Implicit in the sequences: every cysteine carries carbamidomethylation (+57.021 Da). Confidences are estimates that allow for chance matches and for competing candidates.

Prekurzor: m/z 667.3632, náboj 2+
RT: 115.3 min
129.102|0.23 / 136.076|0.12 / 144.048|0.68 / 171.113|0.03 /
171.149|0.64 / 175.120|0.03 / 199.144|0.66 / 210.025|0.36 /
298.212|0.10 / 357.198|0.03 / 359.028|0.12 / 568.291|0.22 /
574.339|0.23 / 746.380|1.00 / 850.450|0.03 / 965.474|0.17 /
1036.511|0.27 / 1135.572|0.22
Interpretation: VVVADFEPMKAK
Confidence: 90%
Precursor mass error: +0.5 ppm | Share of listed intensity explained: 55% | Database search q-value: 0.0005 | Protein match: NAD-specific glutamate dehydrogenase (gdhB, Q88L55) | Organism: Pseudomonas putida | Observed mass: 1332.712 Da | Order not shown by the fragments: F6-E7, P8-K12
Peaks accounted for: 129.102 = y1-H2O | 171.113 = int(VA) | 171.149 = a2 | 199.144 = b2 | 298.212 = b3 | 357.198 = int(PMK) | 568.291 = y10^2 | 574.339 = y5 | 850.450 = y7 | 965.474 = y8 | 1036.511 = y9 | 1135.572 = y10

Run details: In terms of species, the sample is from Pseudomonas putida KT2440. Conditions of this sample: strain: PaW85 (KT2440 isogenic); material: whole cells; genotype: truA deletion; medium: M9 glucose + casamino acids; time: mid-log phase. Proteolysis was carried out with trypsin. The experiment used LTQ Orbitrap XL as its mass spectrometer.